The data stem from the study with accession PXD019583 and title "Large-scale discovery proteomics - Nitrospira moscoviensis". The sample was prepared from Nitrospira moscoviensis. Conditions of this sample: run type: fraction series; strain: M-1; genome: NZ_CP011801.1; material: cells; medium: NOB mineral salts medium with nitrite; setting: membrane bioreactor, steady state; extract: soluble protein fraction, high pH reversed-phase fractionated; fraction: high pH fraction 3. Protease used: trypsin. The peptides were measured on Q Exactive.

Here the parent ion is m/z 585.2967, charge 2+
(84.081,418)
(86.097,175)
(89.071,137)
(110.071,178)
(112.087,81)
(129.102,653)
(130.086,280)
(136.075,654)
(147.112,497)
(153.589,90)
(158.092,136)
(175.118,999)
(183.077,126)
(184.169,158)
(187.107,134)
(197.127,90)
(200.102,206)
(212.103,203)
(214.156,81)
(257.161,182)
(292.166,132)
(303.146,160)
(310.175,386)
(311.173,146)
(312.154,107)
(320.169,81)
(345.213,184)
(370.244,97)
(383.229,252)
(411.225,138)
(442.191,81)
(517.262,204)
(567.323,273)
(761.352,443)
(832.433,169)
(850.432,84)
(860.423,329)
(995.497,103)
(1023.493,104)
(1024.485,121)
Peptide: YRPQSEVYK (confident)
Elemental formula: C53H80N14O16 | Bonds covered: 4 of 8 | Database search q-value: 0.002 | From protein: DNA 3'-5' helicase (NITMOv2_2264, A0A0K2GCJ6) | Residues: 1088-1096 | Protein's organism: Nitrospira moscoviensis | Neutral mass: 1168.579 Da | Residues the ladder does not order: Y1-R2, P3-E6
Annotated peaks:
(84.081,418) [immonium K-NH3]
(86.097,175) [?]
(89.071,137) [?]
(110.071,178) [?]
(112.087,81) [immonium R-NH3]
(129.102,653) [y1-H2O+]
(130.086,280) [y1-NH3+]
(136.075,654) [immonium Y]
(147.112,497) [y1+]
(153.589,90) [?]
(158.092,136) [?]
(175.118,999) [?]
(183.077,126) [?]
(184.169,158) [?]
(187.107,134) [?]
(197.127,90) [?]
(200.102,206) [?]
(212.103,203) [?]
(214.156,81) [?]
(257.161,182) [?]
(292.166,132) [y2-H2O+]
(303.146,160) [b2-NH3+]
(310.175,386) [y2+]
(311.173,146) [?]
(312.154,107) [?]
(320.169,81) [b2+]
(345.213,184) [?]
(370.244,97) [?]
(383.229,252) [?]
(411.225,138) [?]
(442.191,81) [PQSE internal]
(517.262,204) [?]
(567.323,273) [?]
(761.352,443) [b6+]
(832.433,169) [y7-H2O+]
(850.432,84) [y7+]
(860.423,329) [b7+]
(995.497,103) [a8+]
(1023.493,104) [b8+]
(1024.485,121) [?]